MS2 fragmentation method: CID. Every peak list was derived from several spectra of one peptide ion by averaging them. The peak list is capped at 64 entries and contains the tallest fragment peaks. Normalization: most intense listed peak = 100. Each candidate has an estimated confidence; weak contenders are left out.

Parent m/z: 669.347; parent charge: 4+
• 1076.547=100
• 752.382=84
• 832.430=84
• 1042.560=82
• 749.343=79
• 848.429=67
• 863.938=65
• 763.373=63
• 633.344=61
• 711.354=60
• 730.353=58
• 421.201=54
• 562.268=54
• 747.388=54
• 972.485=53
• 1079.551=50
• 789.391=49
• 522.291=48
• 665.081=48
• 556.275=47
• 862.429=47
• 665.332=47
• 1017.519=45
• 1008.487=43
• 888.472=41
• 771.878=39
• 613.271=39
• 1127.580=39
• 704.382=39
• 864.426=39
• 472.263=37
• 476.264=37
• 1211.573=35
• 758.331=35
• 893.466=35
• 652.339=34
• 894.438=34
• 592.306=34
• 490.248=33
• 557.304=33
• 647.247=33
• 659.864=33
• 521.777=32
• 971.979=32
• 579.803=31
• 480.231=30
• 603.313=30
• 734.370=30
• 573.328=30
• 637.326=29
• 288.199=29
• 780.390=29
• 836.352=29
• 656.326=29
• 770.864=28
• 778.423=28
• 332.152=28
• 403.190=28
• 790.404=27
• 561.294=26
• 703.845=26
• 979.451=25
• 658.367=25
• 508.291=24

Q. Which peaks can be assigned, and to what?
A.
288.199	y2
633.344	y5
747.388	y6
848.429	y7
1211.573	y10
711.354	y12++
971.979	y17++
1127.580	y20++
421.201	b3
789.391	b7
888.472	b8
1017.519	b9
730.353	y6-NH3
770.864	y13-H2O++
403.190	b3-H2O
665.081	prec-NH3++++
665.332	prec-NH3++++ isotope
790.404	b7 isotope
972.485	y17++ isotope

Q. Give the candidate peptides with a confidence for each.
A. KYEPTIGVEVHPLDFTTNC(cam)GKIR
Match confidence: 0.99

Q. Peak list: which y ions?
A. y2, y5, y6, y7, y10, y12, y17 and y20.

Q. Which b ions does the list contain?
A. b3, b7, b8 and b9.

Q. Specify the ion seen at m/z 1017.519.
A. m/z 1017.519 represents b9, namely the first 9 residues (KYEPTIGVE), charge 1+.